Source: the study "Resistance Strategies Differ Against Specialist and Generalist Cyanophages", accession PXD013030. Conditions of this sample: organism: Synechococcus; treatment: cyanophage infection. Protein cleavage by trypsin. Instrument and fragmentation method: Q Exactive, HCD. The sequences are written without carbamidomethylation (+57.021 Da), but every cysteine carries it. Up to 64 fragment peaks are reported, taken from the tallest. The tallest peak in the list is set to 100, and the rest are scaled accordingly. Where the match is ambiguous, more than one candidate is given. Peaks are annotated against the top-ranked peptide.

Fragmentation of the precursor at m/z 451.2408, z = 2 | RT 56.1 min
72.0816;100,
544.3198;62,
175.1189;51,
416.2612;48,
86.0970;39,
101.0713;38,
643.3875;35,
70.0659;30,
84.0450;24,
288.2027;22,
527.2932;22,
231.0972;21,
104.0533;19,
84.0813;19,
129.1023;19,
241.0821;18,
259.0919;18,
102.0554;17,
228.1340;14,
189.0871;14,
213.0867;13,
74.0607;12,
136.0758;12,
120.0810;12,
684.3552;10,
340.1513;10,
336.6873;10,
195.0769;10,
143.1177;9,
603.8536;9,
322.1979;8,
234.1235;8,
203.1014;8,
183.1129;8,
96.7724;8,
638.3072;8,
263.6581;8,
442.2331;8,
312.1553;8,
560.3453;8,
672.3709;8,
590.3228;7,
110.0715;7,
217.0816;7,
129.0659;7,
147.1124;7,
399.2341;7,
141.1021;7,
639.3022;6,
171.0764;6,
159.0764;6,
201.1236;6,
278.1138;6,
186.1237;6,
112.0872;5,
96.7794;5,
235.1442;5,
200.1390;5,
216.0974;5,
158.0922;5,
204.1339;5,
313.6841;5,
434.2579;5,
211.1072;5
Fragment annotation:
mz,ion
72.0816,Imm-V
84.0450,Imm-E-H2O
86.0970,Imm-L/I
101.0713,Imm-Q
102.0554,a1
112.0872,Imm-R-NH3
158.0922,y1-NH3
175.1189,y1
200.1390,internal VQ-CO
228.1340,internal VQ
231.0972,a2
241.0821,b2-H2O
259.0919,b2
288.2027,y2
313.6841,y5-NH3++
322.1979,y5++
340.1513,b3-H2O
399.2341,y3-NH3
416.2612,y3
442.2331,parent-H2O++
527.2932,y4-NH3
544.3198,y4
643.3875,y5
Rank 1: EEVQQLR
Match probability: 0.99
Mods: none
Elemental formula: C37H64N12O14
Theoretical neutral mass: 900.4665 Da
Error: +0.6 ppm
Share of listed intensity explained: 61%
Bond coverage: 5 of 6
Neutral mass: 900.467 Da
Termini: one end was not made by the enzyme
Order not fixed by the main ion series: none